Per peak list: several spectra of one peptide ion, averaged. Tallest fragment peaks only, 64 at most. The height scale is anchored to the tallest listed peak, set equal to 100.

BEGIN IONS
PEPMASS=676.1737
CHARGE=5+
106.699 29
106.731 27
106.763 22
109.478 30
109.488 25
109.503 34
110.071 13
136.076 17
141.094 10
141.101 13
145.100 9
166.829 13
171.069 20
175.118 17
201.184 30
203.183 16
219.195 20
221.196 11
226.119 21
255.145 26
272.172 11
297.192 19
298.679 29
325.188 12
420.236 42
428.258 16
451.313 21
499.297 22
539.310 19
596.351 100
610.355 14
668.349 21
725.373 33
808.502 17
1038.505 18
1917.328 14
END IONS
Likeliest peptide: (+304.21)-DFTGPSELADC(+57.02)LK(+304.21)DVNVVVIPAGVPR
P(correct): 90%
Also possible: none
Modified residues: an iTRAQ 8-plex tag on the N-terminus, carbamidomethylation on C11 and an iTRAQ 8-plex tag on K13
Calculated mass: 3375.8322 Da
Matched intensity: 50%
Protein match: Malate dehydrogenase, chloroplastic (At3g47520, Q9SN86)
Protein positions: 137-162
Species: Arabidopsis thaliana
Order not fixed by the main ion series: F2-T3, P5-E7, L8-V18, V19-I20, G23-V24
Explained peaks:
- 175.118: y1
- 272.172: y2
- 428.258: y4
- 499.297: y5
- 596.351: y6
- 298.679: y6^2
- 808.502: y8
- 420.236: b1
- 668.349: b3
- 725.373: b4
- 1038.505: b7
- 255.145: y2-17
- 539.310: a2
- 226.119: internal-PAG
- 325.188: internal-PAGV

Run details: organism=Arabidopsis thaliana. Fragmentation technique: HCD.